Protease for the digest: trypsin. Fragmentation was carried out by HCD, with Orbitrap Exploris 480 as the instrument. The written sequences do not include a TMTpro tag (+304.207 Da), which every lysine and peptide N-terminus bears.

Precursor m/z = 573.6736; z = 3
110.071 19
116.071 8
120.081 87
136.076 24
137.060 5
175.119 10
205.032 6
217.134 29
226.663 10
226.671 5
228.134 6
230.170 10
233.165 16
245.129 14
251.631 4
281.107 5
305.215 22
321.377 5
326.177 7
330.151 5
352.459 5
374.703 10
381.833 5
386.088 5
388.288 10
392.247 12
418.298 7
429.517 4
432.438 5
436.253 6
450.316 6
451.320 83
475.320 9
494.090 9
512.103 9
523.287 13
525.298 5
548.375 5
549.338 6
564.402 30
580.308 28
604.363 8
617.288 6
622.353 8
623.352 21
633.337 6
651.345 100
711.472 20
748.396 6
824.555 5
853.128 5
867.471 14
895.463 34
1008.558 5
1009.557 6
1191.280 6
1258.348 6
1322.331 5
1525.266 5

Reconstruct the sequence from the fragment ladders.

The precursor at m/z 573.6736, charge 3+, has a neutral mass of 1717.999 Da.

The y series is read from the C-terminus and starts from water plus a proton (19.018):
y1 451.320: +432.302 = K(+304.21)
y2 564.402: +113.082 = L/I
y3 711.472: +147.070 = F
y4 824.555: +113.083 = L/I
Last y -> MH+ (whole peptide): 894.45 = residues left unassigned

b ions: N-terminus first, starting mass one proton (1.007):
b1 392.247: +391.240 = S with the terminal +304.21
b2 523.287: +131.040 = M
b3 580.308: +57.021 = G
b4 651.345: +71.037 = A
b5 748.396: +97.051 = P
b6 895.463: +147.067 = F
b7 1008.558: +113.095 = L/I
Last b ion to whole peptide (MH+, less water): 692.44 = residues left unassigned

The matching sequence is SMGAPFIFIK, which has a calculated mass of 1718.009 Da. The mass differences alone cannot distinguish L from I.

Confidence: 99%
Peak assignments: 120.081: imm. F, 217.134: internal PF-CO, 245.129: internal PF, 305.215: whole tag, 392.247: b1, 451.320: y1, 523.287: b2, 564.402: y2, 580.308: b3, 623.352: a4, 633.337: b4-H2O, 651.345: b4, 711.472: y3, 748.396: b5, 824.555: y4, 867.471: a6, 895.463: b6, 1008.558: b7, 1009.557: b7 M+1